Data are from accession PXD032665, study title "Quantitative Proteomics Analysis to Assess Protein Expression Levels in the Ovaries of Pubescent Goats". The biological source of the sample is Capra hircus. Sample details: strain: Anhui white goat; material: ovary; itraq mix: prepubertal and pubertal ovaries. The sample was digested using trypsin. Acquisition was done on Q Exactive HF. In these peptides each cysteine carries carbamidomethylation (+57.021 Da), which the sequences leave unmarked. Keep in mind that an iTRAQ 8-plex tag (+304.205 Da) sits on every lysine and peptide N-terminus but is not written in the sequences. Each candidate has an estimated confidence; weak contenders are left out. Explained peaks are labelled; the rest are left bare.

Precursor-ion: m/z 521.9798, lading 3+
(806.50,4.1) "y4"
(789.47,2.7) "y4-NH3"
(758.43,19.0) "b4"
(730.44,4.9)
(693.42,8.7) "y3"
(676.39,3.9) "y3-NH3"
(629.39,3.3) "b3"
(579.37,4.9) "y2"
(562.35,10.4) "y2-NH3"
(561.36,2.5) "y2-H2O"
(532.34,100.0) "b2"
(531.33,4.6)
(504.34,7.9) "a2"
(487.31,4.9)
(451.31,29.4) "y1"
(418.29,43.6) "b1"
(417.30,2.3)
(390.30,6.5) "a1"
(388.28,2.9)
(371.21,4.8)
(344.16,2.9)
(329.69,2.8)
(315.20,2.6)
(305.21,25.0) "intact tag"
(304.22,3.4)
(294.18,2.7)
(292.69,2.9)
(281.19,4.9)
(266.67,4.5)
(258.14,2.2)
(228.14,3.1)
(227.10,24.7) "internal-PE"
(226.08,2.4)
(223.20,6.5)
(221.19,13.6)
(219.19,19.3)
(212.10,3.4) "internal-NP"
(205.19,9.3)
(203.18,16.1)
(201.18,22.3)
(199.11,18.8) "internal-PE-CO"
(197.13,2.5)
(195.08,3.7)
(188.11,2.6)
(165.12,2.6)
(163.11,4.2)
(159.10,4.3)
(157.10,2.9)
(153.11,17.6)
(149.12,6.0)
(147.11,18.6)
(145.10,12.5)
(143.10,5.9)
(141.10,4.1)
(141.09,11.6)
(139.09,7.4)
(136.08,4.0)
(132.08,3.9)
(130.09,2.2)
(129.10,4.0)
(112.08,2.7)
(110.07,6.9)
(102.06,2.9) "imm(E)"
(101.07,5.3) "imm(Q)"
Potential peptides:
  INPELNQK (confidence 99%)
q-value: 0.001 | Neutral mass: 1562.918 Da